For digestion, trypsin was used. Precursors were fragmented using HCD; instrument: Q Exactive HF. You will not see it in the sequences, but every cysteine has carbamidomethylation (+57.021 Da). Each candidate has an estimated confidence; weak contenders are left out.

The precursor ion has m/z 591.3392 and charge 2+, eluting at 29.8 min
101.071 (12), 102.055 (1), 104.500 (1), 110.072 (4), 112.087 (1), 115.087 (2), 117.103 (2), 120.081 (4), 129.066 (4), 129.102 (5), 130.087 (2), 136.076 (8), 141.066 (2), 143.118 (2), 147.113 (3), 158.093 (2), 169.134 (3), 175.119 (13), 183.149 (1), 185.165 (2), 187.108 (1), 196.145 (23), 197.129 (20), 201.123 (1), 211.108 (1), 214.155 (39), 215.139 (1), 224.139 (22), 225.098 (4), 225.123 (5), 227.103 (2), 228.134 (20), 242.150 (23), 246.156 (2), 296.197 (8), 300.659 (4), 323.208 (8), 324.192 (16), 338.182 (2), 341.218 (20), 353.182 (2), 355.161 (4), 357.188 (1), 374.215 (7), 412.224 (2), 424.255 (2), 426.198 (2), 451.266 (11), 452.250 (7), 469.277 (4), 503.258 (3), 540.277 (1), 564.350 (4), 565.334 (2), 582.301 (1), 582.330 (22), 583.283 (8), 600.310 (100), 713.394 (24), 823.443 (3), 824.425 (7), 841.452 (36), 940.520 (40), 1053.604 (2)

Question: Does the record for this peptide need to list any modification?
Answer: No, nothing to report.

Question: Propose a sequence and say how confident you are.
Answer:
1. QLVQIPEQAR	99%

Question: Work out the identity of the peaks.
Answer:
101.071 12 a1
102.055 1 Imm-E
104.500 1 unassigned
110.072 4 unassigned
112.087 1 Imm-R-NH3
115.087 2 unassigned
117.103 2 unassigned
120.081 4 unassigned
129.066 4 unassigned
129.102 5 unassigned
130.087 2 unassigned
136.076 8 unassigned
141.066 2 unassigned
143.118 2 unassigned
147.113 3 unassigned
158.093 2 y1-NH3
169.134 3 unassigned
175.119 13 y1
183.149 1 unassigned
185.165 2 unassigned
187.108 1 unassigned
196.145 23 unassigned
197.129 20 unassigned
201.123 1 unassigned
211.108 1 unassigned
214.155 39 a2
215.139 1 unassigned
224.139 22 b2-H2O
225.098 4 unassigned
225.123 5 b2-NH3
227.103 2 PE internal
228.134 20 VQ internal
242.150 23 b2
246.156 2 y2
296.197 8 unassigned
300.659 4 y5²⁺
323.208 8 b3-H2O
324.192 16 b3-NH3
338.182 2 unassigned
341.218 20 b3
353.182 2 unassigned
355.161 4 PEQ internal
357.188 1 y3-NH3
374.215 7 y3
412.224 2 y7-H2O²⁺
424.255 2 unassigned
426.198 2 PEQA internal
451.266 11 b4-H2O
452.250 7 b4-NH3
469.277 4 b4
503.258 3 y4
540.277 1 unassigned
564.350 4 b5-H2O
565.334 2 b5-NH3
582.301 1 y5-H2O
582.330 22 prec-H2O²⁺
583.283 8 y5-NH3
600.310 100 y5
713.394 24 y6
823.443 3 y7-H2O
824.425 7 y7-NH3
841.452 36 y7
940.520 40 y8
1053.604 2 y9

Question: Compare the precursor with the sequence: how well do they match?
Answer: With a calculated m/z of 591.3355, the error comes to +6.3 ppm.